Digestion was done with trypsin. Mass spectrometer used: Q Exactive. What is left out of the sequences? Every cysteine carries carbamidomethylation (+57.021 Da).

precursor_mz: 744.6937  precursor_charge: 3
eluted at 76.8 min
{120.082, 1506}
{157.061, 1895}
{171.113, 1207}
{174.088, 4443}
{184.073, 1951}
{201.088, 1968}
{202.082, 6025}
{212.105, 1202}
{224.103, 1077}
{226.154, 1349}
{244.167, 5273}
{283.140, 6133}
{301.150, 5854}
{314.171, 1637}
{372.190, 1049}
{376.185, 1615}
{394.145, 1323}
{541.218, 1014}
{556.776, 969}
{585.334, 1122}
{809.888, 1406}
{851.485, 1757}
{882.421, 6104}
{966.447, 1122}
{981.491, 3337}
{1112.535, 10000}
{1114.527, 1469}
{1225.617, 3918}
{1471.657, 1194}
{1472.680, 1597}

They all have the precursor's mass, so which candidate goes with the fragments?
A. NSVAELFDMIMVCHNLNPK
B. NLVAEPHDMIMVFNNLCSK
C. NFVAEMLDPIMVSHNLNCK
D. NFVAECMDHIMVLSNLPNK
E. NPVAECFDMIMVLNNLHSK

A, NSVAELFDMIMVCHNLNPK. In terms of matched b and y ions, the counts are 13 for A, 6 for B, 0 for C, 1 for D and 1 for E.

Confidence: almost certain, 99%
Fragment matches: 1112.54 = y(9) | 283.14 = b(3)-H2O | 882.42 = y(7) | 202.08 = b(2) | 301.15 = b(3) | 244.17 = y(2) | 174.09 = a(2) | 1225.62 = y(10) | 981.49 = y(8) | 201.09 = internal AE | 184.07 = b(2)-H2O | 314.17 = internal AEL | 376.19 = internal LFD | 120.08 = imm. F | 809.89 = y(13)++ | 226.15 = y(2)-H2O | 394.15 = internal FDM | 171.11 = internal VA | 212.11 = internal NP | 1471.66 = y(12) | 966.45 = y(16)++ | 585.33 = y(5) | 372.19 = b(4) | 556.78 = y(9)++